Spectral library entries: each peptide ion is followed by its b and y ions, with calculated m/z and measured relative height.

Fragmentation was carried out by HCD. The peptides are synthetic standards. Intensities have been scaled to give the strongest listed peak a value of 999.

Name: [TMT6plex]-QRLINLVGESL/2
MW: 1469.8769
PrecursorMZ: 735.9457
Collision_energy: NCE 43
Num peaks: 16
132.1019 230 y1
219.1339 380 y2
358.2288 90 b1
427.7741 999 b5^2
484.3161 410 b6^2
514.3299 90 b2
533.8503 150 b7^2
562.3611 180 b8^2
626.8824 100 b9^2
670.3984 20 b10^2
740.4980 50 b4
854.5410 270 b5
967.6250 110 b6
1066.6935 30 b7
1123.7148 40 b8
1252.7574 20 b9

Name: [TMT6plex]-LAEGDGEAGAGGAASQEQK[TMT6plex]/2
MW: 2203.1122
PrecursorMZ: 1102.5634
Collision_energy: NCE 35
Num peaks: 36
343.2543 480 b1
376.2757 420 y1
414.2914 390 b2
504.3343 410 y2
543.3340 430 b3
600.3555 120 b4
633.3769 270 y3
715.3824 999 b5
761.4355 150 y4
772.4039 120 b6
848.4675 350 y5
901.4465 470 b7
919.5046 240 y6
972.4836 280 b8
990.5417 100 y7
1029.5050 230 b9
1047.5632 150 y8
1100.5421 270 b10
1104.5847 400 y9
1157.5636 120 b11
1175.6218 160 y10
1214.5851 140 b12
1232.6432 340 y11
1285.6222 210 b13
1303.6804 320 y12
1356.6593 160 b14
1432.7229 40 y13
1443.6913 70 b15
1489.7444 559 y14
1571.7499 70 b16
1604.7714 50 y15
1661.7928 180 y16
1700.7925 80 b17
1790.8354 70 y17
1828.8511 50 b18
1861.8726 130 y18

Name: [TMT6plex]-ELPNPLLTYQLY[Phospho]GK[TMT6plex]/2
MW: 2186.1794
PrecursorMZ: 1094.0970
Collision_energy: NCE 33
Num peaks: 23
359.2128 539 b1
376.2757 240 y1
433.2972 240 y2
472.2969 999 b2
569.3496 70 b3
676.3268 170 y3
683.3926 490 b4
752.9044 60 y10^2
789.4109 160 y4
858.4522 110 y12^2
893.5294 210 b6
914.9942 70 y13^2
917.4695 30 y5
1006.6135 250 b7
1080.5328 170 y6
1107.6611 130 b8
1181.5806 280 y7
1270.7245 40 b9
1294.6646 150 y8
1398.7831 50 b10
1504.8014 240 y10
1511.8671 40 b11
1715.8971 230 y12

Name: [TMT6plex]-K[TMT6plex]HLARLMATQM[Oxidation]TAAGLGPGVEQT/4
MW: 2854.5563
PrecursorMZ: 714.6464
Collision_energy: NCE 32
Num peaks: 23
120.0655 70 y1
248.1241 140 y2
377.1667 60 y3
586.0090 150 b11^3
619.6916 340 b12^3
630.3093 130 y6
643.3707 500 b13^3
667.0497 559 b14^3
686.0568 999 b15^3
687.3308 130 y7
723.7515 160 b16^3
740.9630 40 b9^2
742.7587 519 b17^3
794.1168 80 b19^3
804.9922 90 b10^2
878.5099 80 b11^2
929.0338 90 b12^2
964.5524 130 b13^2
1000.0709 90 b14^2
1028.5817 519 b15^2
1085.1237 190 b16^2
1113.6344 220 b17^2
1190.6715 50 b19^2

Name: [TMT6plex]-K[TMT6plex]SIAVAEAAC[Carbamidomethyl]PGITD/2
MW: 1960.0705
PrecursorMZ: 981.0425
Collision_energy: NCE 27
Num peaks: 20
235.0925 30 y2
502.2508 999 y5
579.3683 120 b7^2
587.4281 50 b1
614.8869 230 b8^2
650.4055 480 b9^2
662.2814 200 y6
730.4208 989 b10^2
787.5442 40 b3
807.4579 719 b12^2
858.5813 40 b4
863.9999 519 b13^2
914.5238 260 b14^2
957.6497 130 b5
1004.4354 20 y10
1028.6869 70 b6
1157.7294 120 b7
1228.7666 150 b8
1299.8037 290 b9
1459.8344 350 b10

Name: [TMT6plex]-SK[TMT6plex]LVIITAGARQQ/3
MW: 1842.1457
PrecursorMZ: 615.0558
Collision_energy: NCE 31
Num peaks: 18
147.0764 250 y1
275.1350 30 y2
337.7337 60 b2^2
394.2757 250 b3^2
443.8099 999 b4^2
500.3520 979 b5^2
502.2732 50 y4
556.8940 669 b6^2
559.2947 260 y5
607.4178 360 b7^2
630.3318 240 y6
642.9364 180 b8^2
671.4471 180 b9^2
706.9657 120 b10^2
731.3795 470 y7
957.5476 310 y9
999.6967 50 b5
1056.6160 60 y10

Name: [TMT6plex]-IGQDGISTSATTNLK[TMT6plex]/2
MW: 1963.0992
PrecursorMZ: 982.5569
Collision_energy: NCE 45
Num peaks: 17
343.2543 739 b1
376.2757 759 y1
400.2757 490 b2
489.3598 290 y2
528.3343 320 b3
603.4027 150 y3
643.3613 999 b4
700.3827 599 b5
704.4504 100 y4
805.4981 60 y5
813.4668 190 b6
876.5352 30 y6
900.4988 100 b7
963.5672 20 y7
1001.5465 30 b8
1088.5785 40 b9
1159.6156 20 b10

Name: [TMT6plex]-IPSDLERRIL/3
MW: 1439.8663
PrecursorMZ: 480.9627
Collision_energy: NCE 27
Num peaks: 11
132.1019 20 y1
279.1977 180 y4^2
343.2543 110 b1
343.7190 60 y5^2
400.2610 999 y6^2
520.8005 10 b7^2
527.3391 20 b3
549.8170 90 y9^2
642.3660 509 b4
755.4501 10 b5
884.4927 40 b6

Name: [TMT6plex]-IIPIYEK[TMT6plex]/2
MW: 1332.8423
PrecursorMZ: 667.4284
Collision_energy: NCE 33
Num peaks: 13
343.2543 599 b1
376.2757 170 y1
439.7629 40 y5^2
456.3383 939 b2
496.3049 30 y6^2
505.3183 70 y2
666.4752 60 b4
668.3817 160 y3
781.4657 40 y4
829.5385 20 b5
878.5185 999 y5
958.5811 40 b6
991.6025 160 y6

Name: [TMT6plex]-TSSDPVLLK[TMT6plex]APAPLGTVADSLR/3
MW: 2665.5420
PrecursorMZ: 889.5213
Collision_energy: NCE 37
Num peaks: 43
175.1190 180 y1
288.2030 20 y2
331.2179 90 b1
375.2350 450 y3
418.2499 50 b2
490.2620 20 y4
505.2820 50 b3
514.7904 30 y10^2
561.2991 30 y5
620.3089 999 b4
660.3675 30 y6
700.4317 699 b9^2
735.9503 569 b10^2
784.4766 30 b11^2
812.9828 100 y14^2
816.4301 190 b6
818.4366 90 y8
819.9952 220 b12^2
869.5248 130 y15^2
925.0636 40 b14^2
926.0669 110 y16^2
929.5141 150 b7
931.5208 50 y9
953.5743 30 b15^2
975.6011 10 y17^2
1004.0981 50 b16^2
1024.1274 450 y18^2
1028.5735 260 y10
1042.5981 100 b8
1053.6323 30 b17^2
1081.6410 20 y19^2
1089.1509 20 b18^2
1099.6106 60 y11
1125.1570 20 y20^2
1146.6644 140 b19^2
1168.6730 50 y21^2
1190.1804 20 b20^2
1196.6633 709 y12
1246.7224 50 b21^2
1267.7004 270 y13
1399.8561 20 b9
1624.9584 40 y14
1738.0425 10 y15

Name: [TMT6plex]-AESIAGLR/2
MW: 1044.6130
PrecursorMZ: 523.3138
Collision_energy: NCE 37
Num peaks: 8
175.1190 999 y1
288.2030 40 y2
301.2073 290 b1
345.2245 70 y3
416.2616 90 y4
430.2499 290 b2
517.2819 679 b3
529.3456 60 y5

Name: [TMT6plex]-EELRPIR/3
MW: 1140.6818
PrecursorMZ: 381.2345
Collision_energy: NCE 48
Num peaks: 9
175.1190 999 y1
193.1315 40 y3^2
288.2030 160 y2
327.7241 50 y5^2
359.2128 450 b1
379.2239 20 b4^2
385.2558 360 y3
488.2554 240 b2
601.3395 30 b3

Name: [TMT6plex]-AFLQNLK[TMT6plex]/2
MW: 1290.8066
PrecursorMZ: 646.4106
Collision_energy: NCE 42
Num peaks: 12
301.2073 999 b1
376.2757 490 y1
448.2757 729 b2
489.3598 210 y2
561.3598 300 b3
603.4027 200 y3
689.4184 220 b4
731.4613 120 y4
803.4613 180 b5
844.5453 70 y5
916.5453 40 b6
991.6138 60 y6

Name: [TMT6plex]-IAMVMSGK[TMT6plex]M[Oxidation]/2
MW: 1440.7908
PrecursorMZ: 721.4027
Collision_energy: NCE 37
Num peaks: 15
166.0532 30 y1
343.2543 839 b1
414.2914 829 b2
523.3112 20 y2
545.3318 999 b3
580.3326 60 y3
638.8797 330 b8^2
644.4003 819 b4
775.4408 430 b5
798.4051 90 y5
862.4728 210 b6
897.4735 60 y6
919.4943 140 b7
1028.5140 40 y7
1099.5511 110 y8